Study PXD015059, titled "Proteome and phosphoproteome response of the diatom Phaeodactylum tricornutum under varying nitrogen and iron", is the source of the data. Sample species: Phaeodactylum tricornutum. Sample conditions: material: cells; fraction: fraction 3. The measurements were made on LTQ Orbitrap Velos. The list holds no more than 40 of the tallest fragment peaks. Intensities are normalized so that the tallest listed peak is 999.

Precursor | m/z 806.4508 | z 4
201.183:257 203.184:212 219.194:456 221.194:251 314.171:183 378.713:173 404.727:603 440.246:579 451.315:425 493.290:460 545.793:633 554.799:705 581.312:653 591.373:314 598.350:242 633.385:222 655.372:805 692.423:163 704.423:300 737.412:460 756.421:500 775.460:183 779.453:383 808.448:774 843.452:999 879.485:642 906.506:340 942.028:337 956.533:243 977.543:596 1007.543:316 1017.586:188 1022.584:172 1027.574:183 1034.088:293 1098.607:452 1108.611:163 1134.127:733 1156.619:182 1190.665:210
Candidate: (+304.21)-STPFAAQTAAEK(+304.21)AALEALSTGM(+15.99)K(+304.21)
Conf.: 99%
PTMs: an iTRAQ 8-plex tag on the N-terminus, an iTRAQ 8-plex tag on K12, oxidation on M22 and an iTRAQ 8-plex tag on K23; Elemental formula: C120[13C]21H236N35[15N]3O44S; Calculated monoisotopic mass: 3221.7734 Da; Intensity explained: 69%; Bond coverage: 17 of 22; Measured neutral mass: 3221.774 Da; Order not shown by the fragments: S1-T2, P3-F4, T8-A9, A10-K12
Peak identities:
201.183 257 unassigned
203.184 212 unassigned
219.194 456 unassigned
221.194 251 unassigned
314.171 183 internal-ALE
378.713 173 y4^2
404.727 603 unassigned
440.246 579 unassigned
451.315 425 y1
493.290 460 b2
545.793 633 unassigned
554.799 705 unassigned
581.312 653 unassigned
591.373 314 y3-CH4SO
598.350 242 y2
633.385 222 internal-AEK(+304.21)
655.372 805 y3
692.423 163 y4-CH4SO
704.423 300 internal-AAEK(+304.21)
737.412 460 b4
756.421 500 y4
775.460 183 unassigned
779.453 383 y5-CH4SO
808.448 774 b5
843.452 999 y5
879.485 642 b6
906.506 340 b12^2
942.028 337 b13^2
956.533 243 y6
977.543 596 b14^2
1007.543 316 b7
1017.586 188 unassigned
1022.584 172 y14^2
1027.574 183 y7
1034.088 293 b15^2
1098.607 452 b16^2
1108.611 163 unassigned
1134.127 733 b17^2
1156.619 182 y8
1190.665 210 b18^2